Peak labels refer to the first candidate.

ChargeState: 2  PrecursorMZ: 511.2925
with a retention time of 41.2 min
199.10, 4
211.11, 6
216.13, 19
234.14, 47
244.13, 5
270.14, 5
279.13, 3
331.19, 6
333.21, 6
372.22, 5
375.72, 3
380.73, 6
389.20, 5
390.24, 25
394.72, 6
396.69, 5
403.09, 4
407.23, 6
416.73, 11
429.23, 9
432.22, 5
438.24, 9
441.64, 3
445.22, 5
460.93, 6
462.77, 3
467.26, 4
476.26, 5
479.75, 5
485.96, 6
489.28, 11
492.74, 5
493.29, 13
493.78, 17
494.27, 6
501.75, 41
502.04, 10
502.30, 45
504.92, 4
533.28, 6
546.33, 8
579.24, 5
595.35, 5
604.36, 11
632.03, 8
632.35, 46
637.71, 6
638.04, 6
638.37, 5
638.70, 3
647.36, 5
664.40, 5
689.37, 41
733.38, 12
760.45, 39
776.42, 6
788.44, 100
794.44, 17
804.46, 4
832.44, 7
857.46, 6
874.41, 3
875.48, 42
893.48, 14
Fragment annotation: 234.14 (y2) | 333.21 (y3) | 390.24 (y4) | 546.33 (y6) | 647.36 (y7) | 794.44 (y8) | 476.26 (b4) | 533.28 (b5) | 632.35 (b6) | 689.37 (b7) | 788.44 (b8) | 394.72 (b8^2) | 875.48 (b9) | 438.24 (b9^2) | 216.13 (y2-H2O) | 372.22 (y4-H2O) | 776.42 (y8-H2O) | 389.20 (y8-NH3^2) | 467.26 (y9-NH3^2) | 857.46 (b9-H2O) | 429.23 (b9-H2O^2) | 604.36 (a6) | 760.45 (a8) | 502.30 (prec-H2O^2)
Proposed sequence: ARFTGVGVSK
Confidence: 99%
Competing matches: none
Modifications: none
Calculated mass: 1020.5716 Da
Precursor mass error: -1.2 ppm
Matched intensity: 64%
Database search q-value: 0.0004
Protein: Serine/threonine-protein kinase tousled-like 2 (TLK2, Q86UE8)
Taxon: Homo sapiens
Residues the ladder does not order: A1-R2

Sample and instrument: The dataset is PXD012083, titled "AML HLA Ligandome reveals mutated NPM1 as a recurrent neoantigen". This sample is of Homo sapiens origin. Sample conditions: material: peripheral blood mononuclear cells; clinical group: acute myeloid leukemia; extract: HLA-bound peptides (immunoprecipitation). The analysis was done without digesting the sample with a protease. Tandem mass spectra were obtained by CID.